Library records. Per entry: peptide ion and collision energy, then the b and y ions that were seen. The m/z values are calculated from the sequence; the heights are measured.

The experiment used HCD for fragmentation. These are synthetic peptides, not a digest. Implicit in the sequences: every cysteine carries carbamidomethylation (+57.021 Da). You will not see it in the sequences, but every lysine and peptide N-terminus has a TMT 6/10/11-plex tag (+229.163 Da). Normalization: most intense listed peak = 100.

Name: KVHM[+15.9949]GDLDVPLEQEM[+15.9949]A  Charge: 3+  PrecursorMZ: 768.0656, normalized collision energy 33
[237.090,28] = y2
[366.133,6] = y3
[412.281,5] = b3^2
[485.799,3] = b4^2
[494.192,3] = y4
[514.310,1] = b5^2
[571.823,18] = b6^2
[587.428,4] = b1
[628.365,5] = b7^2
[685.879,100] = b8^2
[686.497,3] = b2
[735.413,92] = b9^2
[783.939,10] = b10^2
[823.555,2] = b3
[833.371,4] = y7
[840.481,13] = b11^2
[905.003,11] = b12^2
[969.032,2] = b13^2
[1033.553,1] = b14^2
[1370.750,2] = b8
[1469.819,2] = b9

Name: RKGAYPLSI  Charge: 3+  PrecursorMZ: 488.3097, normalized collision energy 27
[132.102,43] = y1
[193.639,1] = b1^2
[219.134,100] = y2
[400.779,2] = b3^2
[429.271,6] = y4
[436.298,9] = b4^2
[517.829,42] = b5^2
[566.356,15] = b6^2
[592.334,2] = y5
[622.898,97] = b7^2
[666.414,51] = b8^2

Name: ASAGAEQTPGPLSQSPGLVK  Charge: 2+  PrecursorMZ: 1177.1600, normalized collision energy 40
[301.207,36] = b1
[376.276,78] = y1
[388.239,40] = b2
[459.276,29] = b3
[475.344,33] = y2
[516.298,48] = b4
[587.335,47] = b5
[588.428,10] = y3
[645.450,10] = y4
[716.378,69] = b6
[742.502,100] = y5
[829.534,33] = y6
[844.436,73] = b7
[919.515,1] = y16^2
[945.484,38] = b8
[957.593,6] = y7
[1042.537,2] = b9
[1044.625,14] = y8
[1099.558,9] = b10
[1157.709,1] = y9
[1254.762,7] = y10
[1309.695,2] = b12
[1311.783,4] = y11
[1396.727,2] = b13
[1408.836,14] = y12
[1509.884,2] = y13
[1524.786,2] = b14

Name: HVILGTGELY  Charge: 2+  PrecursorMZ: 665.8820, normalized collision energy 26
[182.081,10] = y1
[295.165,18] = y2
[375.247,3] = b5^2
[425.771,4] = b6^2
[454.282,12] = b7^2
[466.298,7] = b2
[518.803,100] = b8^2
[575.345,24] = b9^2
[579.382,24] = b3
[692.466,26] = b4
[749.487,10] = b5
[752.383,4] = y7
[850.535,13] = b6
[907.556,9] = b7
[1036.599,71] = b8
[1149.683,9] = b9

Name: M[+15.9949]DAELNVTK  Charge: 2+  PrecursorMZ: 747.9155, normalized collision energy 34
[376.276,92] = y1
[377.206,23] = b1
[402.263,4] = y5^2
[477.323,100] = y2
[492.233,37] = b2
[563.270,13] = b3
[576.392,32] = y3
[690.435,64] = y4
[692.312,26] = b4
[803.519,54] = y5
[805.396,10] = b5
[919.439,15] = b6
[932.561,18] = y6
[1003.599,52] = y7
[1018.508,9] = b7
[1118.625,24] = y8

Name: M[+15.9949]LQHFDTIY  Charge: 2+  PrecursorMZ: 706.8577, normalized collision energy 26
[295.165,4] = y2
[377.206,1] = b1
[378.207,21] = b4^2
[451.741,15] = b5^2
[490.290,3] = b2
[509.255,63] = b6^2
[559.779,100] = b7^2
[616.321,26] = b8^2
[618.348,15] = b3
[755.407,15] = b4
[795.367,4] = y6
[902.476,4] = b5
[1017.503,3] = b6
[1118.550,1] = b7

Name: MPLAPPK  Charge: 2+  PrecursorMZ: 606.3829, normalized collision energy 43
[361.211,79] = b1
[376.276,90] = y1
[458.263,12] = b2
[473.328,59] = y2
[570.381,100] = y3
[571.348,29] = b3
[641.418,22] = y4
[642.385,23] = b4
[754.502,2] = y5
[851.555,10] = y6

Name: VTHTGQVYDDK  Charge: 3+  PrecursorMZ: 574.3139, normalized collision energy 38
[284.176,29] = b3^2
[329.239,9] = b1
[334.700,26] = b4^2
[363.211,36] = b5^2
[376.276,56] = y1
[427.240,100] = b6^2
[430.286,34] = b2
[476.774,12] = b7^2
[491.303,52] = y2
[567.345,27] = b3
[606.330,69] = y3
[668.393,5] = b4
[725.414,18] = b5
[769.393,79] = y4
[853.473,11] = b6
[868.461,22] = y5
[1053.541,7] = y7

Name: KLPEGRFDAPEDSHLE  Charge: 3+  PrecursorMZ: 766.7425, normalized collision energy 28
[148.060,11] = y1
[261.145,16] = y2
[350.760,5] = b2^2
[398.203,16] = y3
[463.807,4] = b4^2
[485.235,33] = y4
[570.369,7] = b6^2
[587.428,7] = b1
[600.262,4] = y5
[686.810,16] = y12^2
[700.512,4] = b2
[701.416,86] = b8^2
[736.935,11] = b9^2
[849.983,12] = b11^2
[897.395,16] = y8
[907.496,100] = b12^2
[926.608,7] = b4
[951.012,72] = b13^2
[1019.542,26] = b14^2

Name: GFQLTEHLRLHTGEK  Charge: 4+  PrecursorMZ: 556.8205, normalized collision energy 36
[287.192,4] = b1
[332.197,5] = y4^2
[376.276,47] = y1
[434.260,23] = b2
[437.917,3] = b9^3
[440.596,16] = y9^3
[505.318,15] = y2
[535.319,23] = y7^2
[554.981,5] = b12^3
[562.319,100] = b3
[591.861,32] = y8^2
[656.372,19] = b9^2
[660.391,67] = y9^2
[663.387,33] = y4
[675.403,28] = b4
[712.914,8] = b10^2
[724.912,43] = y10^2
[775.436,48] = y11^2
[776.450,20] = b5
[781.444,13] = b11^2
[800.446,8] = y5
[831.978,9] = y12^2
[905.493,20] = b6
[913.530,4] = y6